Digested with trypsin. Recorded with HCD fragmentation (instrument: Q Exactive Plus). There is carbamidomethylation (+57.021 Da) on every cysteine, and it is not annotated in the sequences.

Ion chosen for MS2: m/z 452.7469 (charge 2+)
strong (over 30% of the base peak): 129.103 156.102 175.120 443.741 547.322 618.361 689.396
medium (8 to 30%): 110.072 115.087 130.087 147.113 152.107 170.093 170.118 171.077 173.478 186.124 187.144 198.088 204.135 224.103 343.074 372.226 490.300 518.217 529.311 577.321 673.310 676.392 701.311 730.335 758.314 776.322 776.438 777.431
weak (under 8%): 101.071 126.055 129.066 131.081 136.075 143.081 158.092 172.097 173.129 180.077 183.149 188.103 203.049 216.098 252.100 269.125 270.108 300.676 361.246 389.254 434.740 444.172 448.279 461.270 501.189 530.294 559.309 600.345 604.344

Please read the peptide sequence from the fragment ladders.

For the precursor at m/z 452.7469 in charge state 2+, the neutral mass is 903.479 Da.

The y-ion series, read from the C-terminus, with a start of 19.018 (water plus a proton):
y1 175.120: +156.102 = R
y ion 389.254: +214.134 = a gap (could be L/I + T, in either order)
y ion 490.300: +101.046 = T
y ion 547.322: +57.022 = G
y ion 618.361: +71.039 = A
y ion 689.396: +71.035 = A
y ion 776.438: +87.042 = S
Step from the final y ion to the whole peptide (MH+): 128.05 = Q

Putting the steps together: QSAAGT{214.134}R. This is not a full sequence.

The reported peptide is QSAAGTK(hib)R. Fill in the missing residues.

Gap 214.134 -> K(hib) (214.132)
The peptide's calculated mass is 903.477 Da.

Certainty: 90%
Matched peaks: a1 101.071 | y1-NH3 158.092 | y1 175.120 | a2 188.103 | b2-H2O 198.088 | b2 216.098 | b3-H2O 269.125 | b3-NH3 270.108 | y5-H2O++ 300.676 | y2-NH3 372.226 | y2 389.254 | prec-H2O++ 443.741 | y3 490.300 | y4-H2O 529.311 | y4-NH3 530.294 | y4 547.322 | y5-H2O 600.345 | y5 618.361 | y6 689.396 | y7 776.438